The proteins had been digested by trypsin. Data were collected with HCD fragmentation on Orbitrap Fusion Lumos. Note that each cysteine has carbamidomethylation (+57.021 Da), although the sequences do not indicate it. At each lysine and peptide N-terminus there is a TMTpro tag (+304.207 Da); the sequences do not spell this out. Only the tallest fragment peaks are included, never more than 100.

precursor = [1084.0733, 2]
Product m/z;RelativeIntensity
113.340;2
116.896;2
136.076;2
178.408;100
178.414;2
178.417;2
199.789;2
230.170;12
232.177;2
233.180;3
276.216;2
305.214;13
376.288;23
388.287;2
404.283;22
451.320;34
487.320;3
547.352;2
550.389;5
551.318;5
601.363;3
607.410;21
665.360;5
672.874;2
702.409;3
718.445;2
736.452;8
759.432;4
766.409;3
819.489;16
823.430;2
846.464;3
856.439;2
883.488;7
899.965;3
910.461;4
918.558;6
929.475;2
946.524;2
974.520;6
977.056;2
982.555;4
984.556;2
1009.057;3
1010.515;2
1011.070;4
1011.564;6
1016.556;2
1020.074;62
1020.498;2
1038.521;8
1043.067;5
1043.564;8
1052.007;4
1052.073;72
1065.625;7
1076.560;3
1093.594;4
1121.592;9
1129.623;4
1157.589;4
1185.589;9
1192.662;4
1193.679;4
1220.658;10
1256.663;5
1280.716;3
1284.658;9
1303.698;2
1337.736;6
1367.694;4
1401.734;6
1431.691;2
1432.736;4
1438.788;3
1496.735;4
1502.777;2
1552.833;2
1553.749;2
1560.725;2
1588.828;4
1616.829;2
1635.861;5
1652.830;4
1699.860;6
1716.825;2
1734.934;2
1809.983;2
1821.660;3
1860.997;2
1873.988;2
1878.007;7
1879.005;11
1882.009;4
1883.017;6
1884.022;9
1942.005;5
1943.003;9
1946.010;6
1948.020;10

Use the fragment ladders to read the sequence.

The precursor has m/z 1084.0733 and charge 2+, which gives a neutral mass of 2166.132 Da.

y series, read from the C-terminus, beginning at water plus a proton (19.018):
y1 451.320: +432.302 = K(+304.21)
y2 550.389: +99.069 = V
y3 607.410: +57.021 = G
y4 736.452: +129.042 = E
y5 883.488: +147.036 = M(+15.99)
y6 982.555: +99.067 = V
y7 1129.623: +147.068 = F
y? 1401.734: +272.111 = a gap of unknown composition
y? 1502.777: +101.043 = T
y? 1616.829: +114.052 = N
Whole peptide (MH+) minus the last y ion: 550.31 = a gap (could be M(+15.99) + V, after taking off the terminal +304.21, in either order)

b series, reading in from the N-terminus, initial value a proton (1.007):
b1 404.283: +403.276 = V with the terminal +304.21
b2 551.318: +147.035 = M(+15.99)
b3 665.360: +114.042 = N
b4 766.409: +101.049 = T
b5 823.430: +57.021 = G
b6 910.461: +87.031 = S
b7 1038.521: +128.060 = Q
b8 1185.589: +147.068 = F
b9 1284.658: +99.069 = V
b10 1431.691: +147.033 = M(+15.99)
b11 1560.725: +129.034 = E
b? 1716.825: +156.100 = a gap (could be R, or G + V, in either order)
Beyond the last b ion, up to the whole peptide (MH+, less water): 432.30 = K(+304.21)

Spectrum assigned to VM[+15.9949]NTGSQFVM[+15.9949]EGVK (calc. 2166.131 Da).

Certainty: 99%
What each peak is:
1052.073	p-CH4SO++
451.320	y1
376.288	a1
404.283	b1
607.410	y3
819.489	y5-CH4SO
305.214	whole tag
1220.658	b9-CH4SO
1284.658	b9
1121.592	b8-CH4SO
1185.589	b8
1038.521	b7
736.452	y4
883.488	y5
1065.625	y7-CH4SO
918.558	y6-CH4SO
1699.860	y13-CH4SO
1337.736	y10-CH4SO
974.520	b7-CH4SO
1401.734	y10
665.360	b3
550.389	y2
1256.663	a9
551.318	b2
1367.694	b10-CH4SO
982.555	y6
1129.623	y7
1193.679	y8-CH4SO
1496.735	b11-CH4SO
1652.830	b13-CH4SO
759.432	b5-CH4SO
910.461	b6
1157.589	a8
846.464	b6-CH4SO
702.409	b4-CH4SO
766.409	b4
1280.716	y9-CH4SO
487.320	b2-CH4SO
601.363	b3-CH4SO
1438.788	y11-CH4SO
1716.825	b13
1553.749	b12-CH4SO
718.445	y4-H2O
823.430	b5
1616.829	y12
1552.833	y12-CH4SO
1431.691	b10
1560.725	b11
1502.777	y11